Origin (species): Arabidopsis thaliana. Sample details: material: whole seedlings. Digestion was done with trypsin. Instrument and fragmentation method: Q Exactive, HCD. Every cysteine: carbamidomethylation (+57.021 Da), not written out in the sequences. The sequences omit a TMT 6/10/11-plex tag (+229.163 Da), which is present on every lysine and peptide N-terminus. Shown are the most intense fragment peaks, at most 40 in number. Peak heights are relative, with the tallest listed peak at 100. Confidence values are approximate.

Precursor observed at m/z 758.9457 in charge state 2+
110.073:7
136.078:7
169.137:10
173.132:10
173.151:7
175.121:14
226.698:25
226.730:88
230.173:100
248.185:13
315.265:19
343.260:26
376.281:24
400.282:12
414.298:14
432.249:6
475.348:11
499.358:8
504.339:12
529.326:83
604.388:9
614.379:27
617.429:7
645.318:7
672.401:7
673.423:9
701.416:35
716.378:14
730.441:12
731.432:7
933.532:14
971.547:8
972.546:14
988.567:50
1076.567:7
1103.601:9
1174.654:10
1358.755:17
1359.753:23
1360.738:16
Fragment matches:
376.28 y1
475.35 y2
604.39 y3
988.57 y7
1103.60 y8
343.26 b1
414.30 b2
529.33 b3
971.55 y7-NH3
315.27 a1
230.17 whole tag
Sequence: IADPTGEEVK
Probability correct: 0.99
Close rivals: none found
Formula: C61[13C]8H115N13[15N]2O22
Theoretical neutral mass: 1515.8550 Da
Precursor mass error: +14.4 ppm
Cleavages seen: 6 of 9
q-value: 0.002